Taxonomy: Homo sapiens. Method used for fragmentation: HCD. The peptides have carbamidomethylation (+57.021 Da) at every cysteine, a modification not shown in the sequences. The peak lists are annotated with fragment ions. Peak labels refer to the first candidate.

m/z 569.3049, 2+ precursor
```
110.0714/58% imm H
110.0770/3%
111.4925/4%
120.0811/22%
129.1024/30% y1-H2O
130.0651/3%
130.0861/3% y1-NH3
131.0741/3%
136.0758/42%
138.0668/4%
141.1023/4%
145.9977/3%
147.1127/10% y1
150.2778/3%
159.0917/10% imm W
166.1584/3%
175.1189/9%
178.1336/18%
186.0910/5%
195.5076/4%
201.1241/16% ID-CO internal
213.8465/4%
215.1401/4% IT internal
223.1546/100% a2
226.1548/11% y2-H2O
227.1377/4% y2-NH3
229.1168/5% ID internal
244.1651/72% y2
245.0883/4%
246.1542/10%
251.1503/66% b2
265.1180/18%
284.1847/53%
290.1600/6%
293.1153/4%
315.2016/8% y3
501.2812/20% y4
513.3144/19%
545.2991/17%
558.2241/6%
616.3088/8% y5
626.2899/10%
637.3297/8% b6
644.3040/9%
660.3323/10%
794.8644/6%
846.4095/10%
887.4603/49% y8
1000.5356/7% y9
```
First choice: HITGIDWAPK - 0.99
Molecular formula: C53H80N14O14 | Monoisotopic mass: 1136.5978 Da | Error: -2.3 ppm | Intensity explained: 61% | Organism: Homo sapiens | Neutral mass: 1136.595 Da | Stretches of unproven order: T3-I5